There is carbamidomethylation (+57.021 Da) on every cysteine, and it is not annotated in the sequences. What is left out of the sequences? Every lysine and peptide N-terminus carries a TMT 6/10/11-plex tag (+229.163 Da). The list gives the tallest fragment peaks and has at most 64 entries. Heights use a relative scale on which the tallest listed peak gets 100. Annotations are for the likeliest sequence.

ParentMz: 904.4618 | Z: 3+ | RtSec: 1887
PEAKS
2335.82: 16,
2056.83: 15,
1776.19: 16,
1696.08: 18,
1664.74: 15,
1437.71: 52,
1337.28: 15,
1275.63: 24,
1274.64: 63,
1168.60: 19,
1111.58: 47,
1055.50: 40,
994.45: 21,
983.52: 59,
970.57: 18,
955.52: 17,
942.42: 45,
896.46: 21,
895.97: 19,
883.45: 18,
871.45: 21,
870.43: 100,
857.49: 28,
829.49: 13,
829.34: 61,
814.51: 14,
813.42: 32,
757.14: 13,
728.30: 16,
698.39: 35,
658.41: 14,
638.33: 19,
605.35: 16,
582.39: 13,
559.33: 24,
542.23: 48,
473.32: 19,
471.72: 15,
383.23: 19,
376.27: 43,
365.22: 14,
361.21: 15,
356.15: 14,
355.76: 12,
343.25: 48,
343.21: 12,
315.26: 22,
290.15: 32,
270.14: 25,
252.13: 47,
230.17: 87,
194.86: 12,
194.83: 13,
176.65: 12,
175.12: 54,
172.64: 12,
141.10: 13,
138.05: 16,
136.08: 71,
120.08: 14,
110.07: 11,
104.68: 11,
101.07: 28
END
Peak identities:
m/z 870.43: b_6
m/z 230.17: cleaved tag
m/z 136.08: immonium Y
m/z 1274.64: b_9
m/z 829.34: y_7
m/z 983.52: b_7
m/z 175.12: y_1
m/z 1437.71: y_13
m/z 542.23: y_4
m/z 343.25: b_1
m/z 252.13: PAT-H2O internal
m/z 1111.58: b_8
m/z 942.42: y_8
m/z 1055.50: y_9
m/z 698.39: b_4
m/z 813.42: b_5
m/z 290.15: y_2
m/z 101.07: immonium Q
m/z 270.14: PAT internal
m/z 315.26: a_1
m/z 1168.60: y_10
m/z 383.23: PATL internal
m/z 728.30: y_6
m/z 471.72: y_8++
m/z 356.15: PEE internal
m/z 110.07: immonium H
Proposed peptide: LPEEDGIQYPATLLLTADHDDR - 99%
PTMs: only the fixed ones; Molecular formula: C116[13C]4H188N29[15N]O41; Theoretical neutral mass: 2710.3653 Da; Precursor mass error: -0.6 ppm; Explained intensity: 64%; Bonds covered: 15 of 21; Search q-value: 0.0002; Observed mass: 2710.364 Da; Order taken from the database: P2-E4, P10-T12, A17-D18, H19-D20

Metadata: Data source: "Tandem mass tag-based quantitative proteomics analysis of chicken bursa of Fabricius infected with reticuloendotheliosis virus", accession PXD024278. This sample is of Gallus gallus origin. The study examines how reticuloendotheliosis virus infection changes the proteome of the chicken bursa of Fabricius over time. Uninfected control chickens were compared with chickens 7, 14, 21 and 28 days after intraperitoneal infection, three chickens per group, using TMT labelling with all groups pooled in each multiplexed set. Experimental condition: strain: specific-pathogen-free chicken; material: bursa of Fabricius; fraction: 5. Peptides were produced with trypsin as the protease. Acquisition: HCD on Q Exactive Plus.